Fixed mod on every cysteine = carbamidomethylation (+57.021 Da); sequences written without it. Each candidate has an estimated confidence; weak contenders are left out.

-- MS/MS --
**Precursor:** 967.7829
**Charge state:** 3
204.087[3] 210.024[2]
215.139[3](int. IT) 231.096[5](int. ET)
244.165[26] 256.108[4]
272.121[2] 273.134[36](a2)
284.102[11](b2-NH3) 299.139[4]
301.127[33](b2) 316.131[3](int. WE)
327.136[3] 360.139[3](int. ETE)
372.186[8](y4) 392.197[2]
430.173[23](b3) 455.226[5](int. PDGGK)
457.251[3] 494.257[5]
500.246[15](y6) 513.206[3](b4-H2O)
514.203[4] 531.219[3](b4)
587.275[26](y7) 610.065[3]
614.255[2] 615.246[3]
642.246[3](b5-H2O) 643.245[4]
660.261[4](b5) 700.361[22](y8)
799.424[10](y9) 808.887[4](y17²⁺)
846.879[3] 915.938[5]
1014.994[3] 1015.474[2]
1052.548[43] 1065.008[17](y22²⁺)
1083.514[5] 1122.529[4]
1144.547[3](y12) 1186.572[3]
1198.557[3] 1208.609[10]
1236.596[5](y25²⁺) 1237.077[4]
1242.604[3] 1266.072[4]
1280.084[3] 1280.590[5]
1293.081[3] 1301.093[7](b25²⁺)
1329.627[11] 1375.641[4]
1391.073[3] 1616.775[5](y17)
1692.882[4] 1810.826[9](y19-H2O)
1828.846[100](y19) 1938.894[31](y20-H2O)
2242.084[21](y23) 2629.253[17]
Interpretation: NWETEITAQPDGGKTENCAVLSGAAN(-17.03)GK (70%); else another sequence or form (30%)
Measured neutral mass: 2900.327 Da

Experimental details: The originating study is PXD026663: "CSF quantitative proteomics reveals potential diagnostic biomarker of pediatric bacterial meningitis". The sample under study is from Homo sapiens. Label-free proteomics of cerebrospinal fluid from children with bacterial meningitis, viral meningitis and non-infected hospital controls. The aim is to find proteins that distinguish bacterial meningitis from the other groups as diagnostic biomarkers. Experimental condition: material: cerebrospinal fluid. Digestion was done with trypsin. Acquisition was done on Q Exactive. Note that fragments of known charge are reported as if singly charged.